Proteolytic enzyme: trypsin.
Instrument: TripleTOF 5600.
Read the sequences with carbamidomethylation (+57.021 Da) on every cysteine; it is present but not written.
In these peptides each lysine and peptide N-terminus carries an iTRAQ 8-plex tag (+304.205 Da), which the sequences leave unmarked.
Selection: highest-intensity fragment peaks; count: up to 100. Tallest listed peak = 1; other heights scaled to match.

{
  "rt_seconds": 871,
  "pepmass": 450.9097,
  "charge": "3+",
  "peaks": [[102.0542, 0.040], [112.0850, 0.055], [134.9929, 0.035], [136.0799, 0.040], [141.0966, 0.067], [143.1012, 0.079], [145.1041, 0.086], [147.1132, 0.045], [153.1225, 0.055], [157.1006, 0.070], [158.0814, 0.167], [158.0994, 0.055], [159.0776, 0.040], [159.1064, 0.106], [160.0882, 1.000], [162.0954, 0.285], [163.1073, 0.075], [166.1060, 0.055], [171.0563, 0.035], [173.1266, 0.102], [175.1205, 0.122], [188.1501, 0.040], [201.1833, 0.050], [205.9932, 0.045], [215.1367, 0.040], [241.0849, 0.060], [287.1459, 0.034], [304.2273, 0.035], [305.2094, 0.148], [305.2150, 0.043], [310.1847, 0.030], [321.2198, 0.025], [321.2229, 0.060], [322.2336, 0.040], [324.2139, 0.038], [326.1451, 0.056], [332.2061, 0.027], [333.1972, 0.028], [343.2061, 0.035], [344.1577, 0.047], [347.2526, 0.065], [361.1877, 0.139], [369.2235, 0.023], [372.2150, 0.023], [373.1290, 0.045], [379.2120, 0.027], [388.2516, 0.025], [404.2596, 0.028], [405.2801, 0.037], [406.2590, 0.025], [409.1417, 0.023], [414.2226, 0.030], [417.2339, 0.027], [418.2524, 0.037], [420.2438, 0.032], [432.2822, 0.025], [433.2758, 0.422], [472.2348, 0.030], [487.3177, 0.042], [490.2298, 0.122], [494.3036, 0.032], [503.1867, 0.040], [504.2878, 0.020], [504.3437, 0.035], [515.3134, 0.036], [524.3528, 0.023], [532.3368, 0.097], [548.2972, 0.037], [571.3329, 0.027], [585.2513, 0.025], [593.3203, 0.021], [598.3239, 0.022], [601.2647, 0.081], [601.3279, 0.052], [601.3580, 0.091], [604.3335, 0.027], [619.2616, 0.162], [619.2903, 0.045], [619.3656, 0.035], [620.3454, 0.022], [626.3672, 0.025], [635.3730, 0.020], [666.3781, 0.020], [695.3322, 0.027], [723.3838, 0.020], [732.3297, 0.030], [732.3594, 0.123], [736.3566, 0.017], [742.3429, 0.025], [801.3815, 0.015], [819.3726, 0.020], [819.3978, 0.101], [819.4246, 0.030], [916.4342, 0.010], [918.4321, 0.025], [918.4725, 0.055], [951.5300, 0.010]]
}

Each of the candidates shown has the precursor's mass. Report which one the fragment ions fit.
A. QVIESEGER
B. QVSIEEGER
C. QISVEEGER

Option B. How many b and y ions match? 6 for A, 9 for B and 5 for C.

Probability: 99%
Fragment ions:
  175.1205 y1
  361.1877 y3
  490.2298 y4
  619.2616 y5
  732.3594 y6
  819.3726 y7
  918.4725 y8
  433.2758 b1
  532.3368 b2
  619.3656 b3
  344.1577 y3-NH3
  601.2647 y5-H2O
  801.3815 y7-H2O
  515.3134 b2-NH3
  601.3580 b3-H2O
  405.2801 a1
  504.3437 a2
  305.2150 tag ion